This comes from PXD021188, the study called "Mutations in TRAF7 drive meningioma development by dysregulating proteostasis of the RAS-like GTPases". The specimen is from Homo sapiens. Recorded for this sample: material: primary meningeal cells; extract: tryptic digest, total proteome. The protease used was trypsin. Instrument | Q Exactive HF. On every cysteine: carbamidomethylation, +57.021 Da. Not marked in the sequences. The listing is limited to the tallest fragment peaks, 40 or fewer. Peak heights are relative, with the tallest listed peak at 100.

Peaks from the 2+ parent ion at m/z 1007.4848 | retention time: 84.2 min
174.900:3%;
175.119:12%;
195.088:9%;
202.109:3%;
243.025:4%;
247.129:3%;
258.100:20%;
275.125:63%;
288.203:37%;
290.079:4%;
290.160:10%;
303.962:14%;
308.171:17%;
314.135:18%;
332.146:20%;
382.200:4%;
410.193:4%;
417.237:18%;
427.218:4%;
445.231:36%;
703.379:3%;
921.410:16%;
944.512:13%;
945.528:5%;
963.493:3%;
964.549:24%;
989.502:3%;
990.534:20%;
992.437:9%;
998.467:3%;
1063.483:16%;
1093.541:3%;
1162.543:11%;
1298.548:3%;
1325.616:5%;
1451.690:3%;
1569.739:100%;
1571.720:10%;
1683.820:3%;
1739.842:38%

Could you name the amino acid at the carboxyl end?
Arginine, symbol R.

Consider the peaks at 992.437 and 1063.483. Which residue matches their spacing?
The match is alanine (A): gap 71.046, residue mass 71.037.

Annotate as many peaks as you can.
mz,ion
175.119,y(1)
288.203,y(2)
921.410,y(8)
992.437,y(9)
1063.483,y(10)
1162.543,y(11)
1325.616,y(12)
1569.739,y(14)
1739.842,y(16)
275.125,b(2)
332.146,b(3)
445.231,b(4)
314.135,b(3)-H2O
427.218,b(4)-H2O
247.129,a(2)
417.237,a(4)
195.088,internal HG
308.171,internal HGI

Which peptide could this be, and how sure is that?
HHGIPFYVAAPSSSCDLR (very high, 99%)

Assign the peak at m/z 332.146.
Ion b(3) is the peak at m/z 332.146: the first 3 residues (HHG), charge 1+.

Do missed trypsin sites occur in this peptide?
There are none.

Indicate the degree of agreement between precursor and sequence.
Calc. m/z 1007.4836, error +1.2 ppm.